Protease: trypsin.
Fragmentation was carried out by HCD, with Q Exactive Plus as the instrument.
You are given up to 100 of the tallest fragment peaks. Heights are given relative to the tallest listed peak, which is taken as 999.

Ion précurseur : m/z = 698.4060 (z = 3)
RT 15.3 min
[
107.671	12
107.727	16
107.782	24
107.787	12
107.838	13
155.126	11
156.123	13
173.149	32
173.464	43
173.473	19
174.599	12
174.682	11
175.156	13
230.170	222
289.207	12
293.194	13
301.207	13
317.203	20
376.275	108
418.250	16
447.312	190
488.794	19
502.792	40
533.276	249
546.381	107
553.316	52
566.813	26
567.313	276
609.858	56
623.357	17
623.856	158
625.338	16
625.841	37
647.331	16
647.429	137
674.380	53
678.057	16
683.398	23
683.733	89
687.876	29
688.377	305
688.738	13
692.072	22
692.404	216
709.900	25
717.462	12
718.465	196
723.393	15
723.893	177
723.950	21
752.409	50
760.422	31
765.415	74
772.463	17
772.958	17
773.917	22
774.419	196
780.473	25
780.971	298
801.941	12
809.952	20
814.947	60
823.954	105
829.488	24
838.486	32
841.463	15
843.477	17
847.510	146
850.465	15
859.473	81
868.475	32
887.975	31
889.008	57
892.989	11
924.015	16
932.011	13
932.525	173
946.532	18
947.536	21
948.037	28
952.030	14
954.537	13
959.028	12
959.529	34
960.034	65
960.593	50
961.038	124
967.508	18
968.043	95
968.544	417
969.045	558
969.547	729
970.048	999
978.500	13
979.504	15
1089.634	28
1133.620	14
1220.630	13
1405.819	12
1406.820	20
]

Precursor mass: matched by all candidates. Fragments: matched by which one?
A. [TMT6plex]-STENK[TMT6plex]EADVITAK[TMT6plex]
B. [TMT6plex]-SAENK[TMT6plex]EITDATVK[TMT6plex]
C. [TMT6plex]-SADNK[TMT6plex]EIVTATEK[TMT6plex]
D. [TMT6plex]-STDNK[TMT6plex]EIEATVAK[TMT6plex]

Candidate D, [TMT6plex]-STDNK[TMT6plex]EIEATVAK[TMT6plex]. Matched b and y ions: 8 for A, 9 for B, 4 for C and 24 for D.

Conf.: 99%
Peak assignments: b8++ = 688.377; y10++ = 780.971; b6++ = 567.313; b3+ = 533.276; tag ion = 230.170; parent-H2O+++ = 692.404; y5+ = 718.465; b10++ = 774.419; y2+ = 447.312; b9++ = 723.893; b7++ = 623.856; y6+ = 847.510; y4+ = 647.429; y1+ = 376.275; y3+ = 546.381; b11++ = 823.954; b12++ = 859.473; b10-H2O++ = 765.415; b11-H2O++ = 814.947; y12++ = 889.008; y7+ = 960.593; b5++ = 502.792; y11++ = 838.486; y8+ = 1089.634; y9++ = 723.950; b1+ = 317.203; y10-NH3++ iso1 = 772.958; y10-NH3++ = 772.463; b2+ = 418.250; b12-H2O++ = 850.465; b6+ = 1133.620; a1+ = 289.207